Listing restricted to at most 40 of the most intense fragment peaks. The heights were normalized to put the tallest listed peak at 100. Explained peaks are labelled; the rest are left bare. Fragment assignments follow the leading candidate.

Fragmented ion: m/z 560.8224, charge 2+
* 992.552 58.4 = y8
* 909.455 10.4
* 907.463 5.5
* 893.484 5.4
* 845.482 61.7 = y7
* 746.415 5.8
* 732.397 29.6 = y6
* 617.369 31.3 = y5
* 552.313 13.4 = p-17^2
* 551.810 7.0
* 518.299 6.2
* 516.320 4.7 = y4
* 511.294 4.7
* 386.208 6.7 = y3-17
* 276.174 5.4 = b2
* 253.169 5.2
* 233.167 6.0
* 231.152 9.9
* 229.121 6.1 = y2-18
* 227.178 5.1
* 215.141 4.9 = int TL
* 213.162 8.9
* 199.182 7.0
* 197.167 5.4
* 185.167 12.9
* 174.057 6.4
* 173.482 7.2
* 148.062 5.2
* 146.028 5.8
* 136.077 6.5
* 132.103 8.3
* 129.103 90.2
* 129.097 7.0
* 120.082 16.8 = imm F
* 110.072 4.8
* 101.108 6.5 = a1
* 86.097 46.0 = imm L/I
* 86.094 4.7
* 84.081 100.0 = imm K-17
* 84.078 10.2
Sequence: KFLDTLREV, confident
Elemental formula: C51H85N13O15; Theoretical neutral mass: 1119.6288 Da; Explained intensity: 60%; Cleavages seen: 5 of 8; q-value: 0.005; Order not shown by the fragments: L6-V9

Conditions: Sample from Homo sapiens. Experimental condition: run type: fraction series; strain: SK-N-MC expressing HLA-A*02:01; material: cells; health: Ewing sarcoma; treatment: interferon gamma; dose: 100 IU/mL; time: 24 h; extract: HLA class I peptides (bb7.2 immunoprecipitation); fraction: 2. Proteolytic digestion was not part of the sample preparation. Measured on Orbitrap Fusion (HCD).